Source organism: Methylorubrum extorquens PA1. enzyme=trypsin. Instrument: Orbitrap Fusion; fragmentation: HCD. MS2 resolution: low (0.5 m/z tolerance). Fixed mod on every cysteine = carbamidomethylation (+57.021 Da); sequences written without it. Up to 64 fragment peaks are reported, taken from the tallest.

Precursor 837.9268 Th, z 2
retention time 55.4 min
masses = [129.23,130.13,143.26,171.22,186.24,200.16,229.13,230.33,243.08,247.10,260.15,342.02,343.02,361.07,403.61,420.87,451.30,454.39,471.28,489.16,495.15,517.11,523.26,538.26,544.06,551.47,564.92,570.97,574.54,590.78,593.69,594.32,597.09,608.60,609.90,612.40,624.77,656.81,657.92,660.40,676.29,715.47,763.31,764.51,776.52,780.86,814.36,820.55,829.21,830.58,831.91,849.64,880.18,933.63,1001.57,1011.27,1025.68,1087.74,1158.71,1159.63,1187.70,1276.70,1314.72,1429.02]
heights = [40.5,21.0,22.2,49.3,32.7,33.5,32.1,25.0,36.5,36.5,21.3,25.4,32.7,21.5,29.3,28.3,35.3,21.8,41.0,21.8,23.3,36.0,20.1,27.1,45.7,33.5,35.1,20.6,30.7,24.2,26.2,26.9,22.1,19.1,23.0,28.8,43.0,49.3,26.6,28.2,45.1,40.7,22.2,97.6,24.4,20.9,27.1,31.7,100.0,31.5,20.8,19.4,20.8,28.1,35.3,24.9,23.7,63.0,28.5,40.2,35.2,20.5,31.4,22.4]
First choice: AVVEQFREQVQNVE, 0.99
Mass error: +1.0 ppm | Explained intensity: 28% | Backbone bonds with an ion: 9 of 13
Assigned peaks: 143.26 -> a_2, 171.22 -> b_2, 247.10 -> y_2, 361.07 -> y_3, 489.16 -> y_4, 764.51 -> b_13 2+, 829.21 -> parent-H2O 2+, 830.58 -> b_7, 1001.57 -> y_8, 1087.74 -> b_9, 1158.71 -> a_10, 1276.70 -> y_10, 1314.72 -> b_11, 1429.02 -> b_12